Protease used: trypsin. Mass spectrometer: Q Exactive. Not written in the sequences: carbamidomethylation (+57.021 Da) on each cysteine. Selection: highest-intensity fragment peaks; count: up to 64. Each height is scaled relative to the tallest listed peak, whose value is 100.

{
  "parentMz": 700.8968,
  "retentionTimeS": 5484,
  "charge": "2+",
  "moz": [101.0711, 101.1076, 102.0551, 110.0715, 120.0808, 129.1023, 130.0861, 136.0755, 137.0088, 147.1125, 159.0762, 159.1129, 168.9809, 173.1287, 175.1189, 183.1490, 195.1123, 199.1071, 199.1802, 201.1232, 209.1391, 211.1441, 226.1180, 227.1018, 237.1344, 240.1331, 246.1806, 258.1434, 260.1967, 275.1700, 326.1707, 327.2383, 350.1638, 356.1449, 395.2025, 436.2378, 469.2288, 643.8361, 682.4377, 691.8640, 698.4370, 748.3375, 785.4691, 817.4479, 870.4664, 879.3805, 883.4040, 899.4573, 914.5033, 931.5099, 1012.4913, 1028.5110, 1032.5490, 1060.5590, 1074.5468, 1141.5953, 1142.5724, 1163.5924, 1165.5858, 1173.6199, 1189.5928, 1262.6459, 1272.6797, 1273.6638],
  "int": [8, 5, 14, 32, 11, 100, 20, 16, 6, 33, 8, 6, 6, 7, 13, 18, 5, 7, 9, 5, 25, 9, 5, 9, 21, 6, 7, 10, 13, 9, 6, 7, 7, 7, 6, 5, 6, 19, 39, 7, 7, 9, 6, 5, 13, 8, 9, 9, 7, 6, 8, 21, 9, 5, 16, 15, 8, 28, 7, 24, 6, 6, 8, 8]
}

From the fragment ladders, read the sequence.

Since the precursor at m/z 700.8968 has charge 2+, its neutral mass is 1399.779 Da.

y fragments, read from the C-terminus, starting with one water and one proton (19.018):
y1 147.1125: +128.0947 = K
y2 260.1967: +113.0842 = L/I
y 698.4370: +438.2403 = an unresolved gap
y 785.4691: +87.0321 = S
y 914.5033: +129.0342 = E
y 1074.5468: +160.0435 = C(+57.02)
y 1173.6199: +99.0731 = V
y 1272.6797: +99.0598 = V
Remainder from the last y ion to MH+: 128.11 = K

b series, reading in from the N-terminus, initial value a proton (1.007):
b 327.2383: +326.2310 = an unresolved gap
b 899.4573: +572.2190 = an unresolved gap
b 1028.5110: +129.0537 = E
b 1141.5953: +113.0843 = L/I
Remaining mass between the last b ion and MH+ - H2O: 241.18 = a gap, perhaps K + L/I

Given the precursor mass, the b ion at 899.4573 and the y ion at 698.4370 break bonds that are 196.10 apart: an unresolved gap

These singly charged ions give only part of the sequence: KVVCES(196.10 Da)ELLK. Mass does not tell L from I, so L stands for either.

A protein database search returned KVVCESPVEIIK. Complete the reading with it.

196.10: PV, 196.121 by calculation
Peptide mass: 1399.774 Da (calculated).

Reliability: 99%
Peaks accounted for:
y1: 147.11
y2: 260.20
y6: 698.44
y7: 785.47
y8: 914.50
y9: 1074.55
y10: 1173.62
y11: 1272.68
b3: 327.24
b8: 899.46
b9: 1028.51
b10: 1141.60
y1-H2O: 129.10
y1-NH3: 130.09
b2-NH3: 211.14
a1: 101.11
internal PVE: 326.17
Imm-E: 102.06